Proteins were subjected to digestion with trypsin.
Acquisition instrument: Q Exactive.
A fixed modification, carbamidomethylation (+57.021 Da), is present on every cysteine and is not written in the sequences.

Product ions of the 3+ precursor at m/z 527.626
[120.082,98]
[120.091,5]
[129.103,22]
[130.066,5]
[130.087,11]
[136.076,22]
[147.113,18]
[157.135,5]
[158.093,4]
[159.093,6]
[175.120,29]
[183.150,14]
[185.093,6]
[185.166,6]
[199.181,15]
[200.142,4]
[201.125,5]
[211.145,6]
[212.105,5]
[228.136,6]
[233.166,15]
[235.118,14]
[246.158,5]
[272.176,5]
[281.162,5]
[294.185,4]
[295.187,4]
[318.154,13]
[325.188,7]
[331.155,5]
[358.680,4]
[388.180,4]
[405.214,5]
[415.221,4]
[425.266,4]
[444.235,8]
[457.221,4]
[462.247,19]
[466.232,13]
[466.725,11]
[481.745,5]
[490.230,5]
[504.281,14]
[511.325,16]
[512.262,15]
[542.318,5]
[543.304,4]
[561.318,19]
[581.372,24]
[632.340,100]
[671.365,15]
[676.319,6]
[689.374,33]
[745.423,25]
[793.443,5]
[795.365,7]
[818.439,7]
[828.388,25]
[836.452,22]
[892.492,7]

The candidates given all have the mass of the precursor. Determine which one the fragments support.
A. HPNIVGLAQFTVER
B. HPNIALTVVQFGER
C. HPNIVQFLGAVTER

HPNIVQFLGAVTER, labeled C. The counts of b and y ions that match are 6 for A, 3 for B and 12 for C.

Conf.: 99%
Fragment ions:
| m/z | ion |
|---|---|
| 175.120 | y1 |
| 405.214 | y3 |
| 504.281 | y4 |
| 632.340 | y6 |
| 745.423 | y7 |
| 892.492 | y8 |
| 235.118 | b2 |
| 462.247 | b4 |
| 561.318 | b5 |
| 281.162 | b5²⁺ |
| 689.374 | b6 |
| 836.452 | b7 |
| 158.093 | y1-NH3 |
| 388.180 | y3-NH3 |
| 331.155 | b3-H2O |
| 444.235 | b4-H2O |
| 543.304 | b5-H2O |
| 671.365 | b6-H2O |
| 818.439 | b7-H2O |
| 200.142 | internal-NI-CO |
| 201.125 | internal-VT |
| 212.105 | internal-PN |
| 228.136 | internal-NI |
| 325.188 | internal-PNI |
| 120.082 | Imm-F |